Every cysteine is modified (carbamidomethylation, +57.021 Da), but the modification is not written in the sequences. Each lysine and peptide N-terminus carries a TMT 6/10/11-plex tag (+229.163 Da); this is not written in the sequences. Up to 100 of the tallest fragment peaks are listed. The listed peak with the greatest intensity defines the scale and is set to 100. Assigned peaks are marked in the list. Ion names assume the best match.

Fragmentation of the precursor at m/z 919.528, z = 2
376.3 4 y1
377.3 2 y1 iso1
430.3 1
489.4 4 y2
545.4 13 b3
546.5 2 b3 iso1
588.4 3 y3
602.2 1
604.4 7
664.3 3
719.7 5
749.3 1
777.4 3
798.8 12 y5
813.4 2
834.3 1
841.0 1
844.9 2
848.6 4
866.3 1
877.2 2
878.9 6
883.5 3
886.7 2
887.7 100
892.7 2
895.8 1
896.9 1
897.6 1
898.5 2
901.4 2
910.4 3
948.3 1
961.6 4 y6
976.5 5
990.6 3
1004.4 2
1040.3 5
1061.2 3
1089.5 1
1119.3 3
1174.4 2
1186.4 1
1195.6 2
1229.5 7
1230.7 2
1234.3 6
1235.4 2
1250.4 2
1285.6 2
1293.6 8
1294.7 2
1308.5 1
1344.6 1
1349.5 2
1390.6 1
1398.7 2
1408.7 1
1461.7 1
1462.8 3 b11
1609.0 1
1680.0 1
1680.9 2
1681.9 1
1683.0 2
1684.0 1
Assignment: SIDGM[+15.9949]QYPIVIK (confidence 0.99)
PTMs: oxidation on M5; Elemental formula: C78[13C]8H142N16[15N]2O23S; Share of listed intensity explained: 17%; Cleavages seen: 6 of 11; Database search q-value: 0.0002; Protein match: L-2-hydroxyglutarate dehydrogenase, mitochondrial (L2HGDH, Q9H9P8); Position in protein: 232-243; Species: Homo sapiens; Observed mass: 1837.041 Da; Order not fixed by the main ion series: S1-D3, G4-Q6, P8-I9

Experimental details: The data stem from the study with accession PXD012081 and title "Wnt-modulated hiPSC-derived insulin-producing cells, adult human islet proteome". The sample was prepared from Homo sapiens. Protease for the digest: trypsin. These are CID spectra acquired on Orbitrap Fusion. Fragments were measured at unit resolution, so match them within 0.5 m/z.